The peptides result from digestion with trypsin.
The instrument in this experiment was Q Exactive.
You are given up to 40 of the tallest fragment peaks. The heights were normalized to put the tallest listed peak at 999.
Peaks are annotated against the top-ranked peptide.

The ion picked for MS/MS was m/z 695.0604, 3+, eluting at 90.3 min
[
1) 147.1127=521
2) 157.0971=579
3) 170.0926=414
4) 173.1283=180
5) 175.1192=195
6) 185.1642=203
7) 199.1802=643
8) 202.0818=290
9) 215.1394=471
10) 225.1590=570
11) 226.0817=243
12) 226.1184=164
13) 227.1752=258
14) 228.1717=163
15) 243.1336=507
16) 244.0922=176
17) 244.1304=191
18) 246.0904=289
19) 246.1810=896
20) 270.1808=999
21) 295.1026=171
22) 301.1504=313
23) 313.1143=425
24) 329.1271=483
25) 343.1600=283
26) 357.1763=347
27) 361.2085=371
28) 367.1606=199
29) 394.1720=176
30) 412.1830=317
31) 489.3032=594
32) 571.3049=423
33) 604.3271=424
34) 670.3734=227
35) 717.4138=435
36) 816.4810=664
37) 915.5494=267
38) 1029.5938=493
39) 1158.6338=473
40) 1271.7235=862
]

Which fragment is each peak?
147.11 y1 +K; 246.18 y2 +V; 361.21 y3 +D; 489.30 y4 +K; 604.33 y5 +D; 717.41 y6 +L; 816.48 y7 +V; 915.55 y8 +V; 1029.59 y9 +N; 1158.63 y10 +E; 1271.72 y11 +L; 157.10 b2 +GV; 270.18 b3 +I; 228.17 y2-18; 571.30 y10-17(2+); 199.18 int IL-28; 202.08 int NS; 215.14 int LE-28; 226.08 int EN-18; 227.18 int IL; 243.13 int LE; 244.09 int EN; 244.13 int DK; 301.15 int NSV; 343.16 int ENV; 357.18 int LEN

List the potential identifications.
GVILENSVLENVVLDKDVK
Assignment confidence: near certain, 99%

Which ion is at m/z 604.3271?
m/z: 604.3271 | Ion: y5 | Description: the last 5 residues (DKDVK), charge 1+

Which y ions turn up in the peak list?
y1, y2, y3, y4, y5, y6, y7, y8, y9, y10 and y11.